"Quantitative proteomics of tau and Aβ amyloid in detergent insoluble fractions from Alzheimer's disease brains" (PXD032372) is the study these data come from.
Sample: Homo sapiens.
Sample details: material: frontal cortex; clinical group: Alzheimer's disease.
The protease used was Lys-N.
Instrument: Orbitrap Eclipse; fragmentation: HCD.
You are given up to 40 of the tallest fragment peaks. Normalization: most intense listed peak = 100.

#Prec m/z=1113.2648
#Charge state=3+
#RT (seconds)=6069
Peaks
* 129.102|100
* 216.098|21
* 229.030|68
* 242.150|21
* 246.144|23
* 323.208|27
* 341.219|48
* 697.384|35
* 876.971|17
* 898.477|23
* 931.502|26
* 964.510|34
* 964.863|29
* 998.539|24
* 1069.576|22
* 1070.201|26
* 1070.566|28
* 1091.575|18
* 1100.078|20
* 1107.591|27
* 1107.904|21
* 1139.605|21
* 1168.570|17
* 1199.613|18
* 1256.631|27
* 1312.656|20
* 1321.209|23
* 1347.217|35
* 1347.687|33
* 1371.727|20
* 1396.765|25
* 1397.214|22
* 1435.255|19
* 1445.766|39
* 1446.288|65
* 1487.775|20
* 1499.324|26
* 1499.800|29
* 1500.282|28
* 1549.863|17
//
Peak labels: 246.144 is y(2) +NL | 1100.078 is y(19)++ | 1321.209 is y(23)++ | 242.150 is b(2) +(+42.01)-AK | 341.219 is b(3) +V | 697.384 is b(6) +EQV | 1445.766 is b(25)++ | 1091.575 is y(19)-NH3++ | 323.208 is b(3)-H2O | 1487.775 is b(26)-NH3++ | 1107.591 is p-NH3+++
Ranking:
1. (+42.01)-AKVEQVLSLEPQHELKFRGPFTDVVTTNL	uncertain, 60%
2. other	uncertain, 40%